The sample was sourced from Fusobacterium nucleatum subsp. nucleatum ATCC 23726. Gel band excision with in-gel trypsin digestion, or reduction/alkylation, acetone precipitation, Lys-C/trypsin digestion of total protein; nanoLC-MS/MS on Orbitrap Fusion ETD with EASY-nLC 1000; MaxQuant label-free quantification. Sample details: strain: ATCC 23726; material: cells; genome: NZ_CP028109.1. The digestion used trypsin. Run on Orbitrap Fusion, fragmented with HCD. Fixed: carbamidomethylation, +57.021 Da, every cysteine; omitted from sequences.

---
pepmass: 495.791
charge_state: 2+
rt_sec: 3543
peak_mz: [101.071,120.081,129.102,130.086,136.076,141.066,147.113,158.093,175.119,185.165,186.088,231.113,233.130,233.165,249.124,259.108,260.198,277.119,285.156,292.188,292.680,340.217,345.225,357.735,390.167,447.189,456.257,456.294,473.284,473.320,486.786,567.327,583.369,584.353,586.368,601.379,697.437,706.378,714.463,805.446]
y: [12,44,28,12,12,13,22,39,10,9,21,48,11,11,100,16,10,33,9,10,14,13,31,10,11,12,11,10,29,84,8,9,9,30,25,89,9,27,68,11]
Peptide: EFLQGLRK 0.99
Elemental formula: C45H75N13O12
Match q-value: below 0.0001
Order taken from the database: E1-F2, G5-R7
Peaks accounted for:
ion	m/z
imm. Q	101.071
imm. F	120.081
y1-H2O	129.102
y1-NH3	130.086
y1	147.113
int QG-CO	158.093
int QG	186.088
a2	249.124
b2-H2O	259.108
b2	277.119
y5-NH3++	292.680
y6++	357.735
y4-NH3	456.294
y4	473.320
precursor-H2O++	486.786
y5-NH3	584.353
y5	601.379
y6-NH3	697.437
y6	714.463